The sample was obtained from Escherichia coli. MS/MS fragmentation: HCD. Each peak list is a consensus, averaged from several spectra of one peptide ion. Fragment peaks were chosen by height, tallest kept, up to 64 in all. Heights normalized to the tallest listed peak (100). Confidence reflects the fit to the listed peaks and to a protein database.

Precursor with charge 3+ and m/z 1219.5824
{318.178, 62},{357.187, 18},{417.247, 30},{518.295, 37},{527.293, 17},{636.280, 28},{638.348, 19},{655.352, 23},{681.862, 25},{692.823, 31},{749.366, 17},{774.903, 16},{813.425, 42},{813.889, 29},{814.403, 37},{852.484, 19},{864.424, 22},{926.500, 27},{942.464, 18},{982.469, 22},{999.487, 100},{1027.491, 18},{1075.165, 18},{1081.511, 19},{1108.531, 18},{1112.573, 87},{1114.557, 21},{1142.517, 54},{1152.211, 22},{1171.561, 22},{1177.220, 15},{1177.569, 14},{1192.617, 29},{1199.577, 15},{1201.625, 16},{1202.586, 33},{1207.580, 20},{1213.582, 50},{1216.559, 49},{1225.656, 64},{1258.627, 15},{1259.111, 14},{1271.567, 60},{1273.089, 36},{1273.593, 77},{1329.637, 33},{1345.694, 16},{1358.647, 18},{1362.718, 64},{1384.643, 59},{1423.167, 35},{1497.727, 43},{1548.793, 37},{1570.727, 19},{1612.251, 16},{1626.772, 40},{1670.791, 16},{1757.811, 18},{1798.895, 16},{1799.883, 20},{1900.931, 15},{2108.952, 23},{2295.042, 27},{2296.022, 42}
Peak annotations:
y3 318.178
b3 357.187
y4 417.247
y5 518.295
b5 527.293
b11 2+ 636.280
y6 655.352
y13 2+ 681.862
b12 2+ 692.823
b13 2+ 749.366
y14 2+ 774.903
y8 813.425
b14 2+ 813.889
b14 2+ 13C 814.403
b8 864.424
y9 942.464
y10-NH3 982.469
y10 999.487
b9 1027.491
y11 1112.573
b10 1142.517
precursor-H2O 3+ 1213.582
b20 2+ 1216.559
y12 1225.656
b11 1271.567
b21 2+ 1273.089
b21 2+ 13C 1273.593
b22 2+ 1329.637
y13-NH3 1345.694
y13 1362.718
b12 1384.643
b13 1497.727
y14 1548.793
b28-NH3 2+ 1612.251
b14 1626.772
b15 1757.811
y16 1798.895
y16 13C 1799.883
b18 2108.952
b19 2295.042
b19 13C 2296.022
Leading candidate: RAEGISSYYDELIEMTSYWHLLGEGTHTVNGK
Confidence: almost certain, 99%
Also possible: n/a
Modified residues: none; Molecular formula: C162H242N42O53S; Explained intensity: 77%; Bond coverage: 22 of 31; Source protein: Ribonucleoside-diphosphate reductase 1 subunit beta (nrdB, P69924); Position in protein: 150-181; Protein's organism: Escherichia coli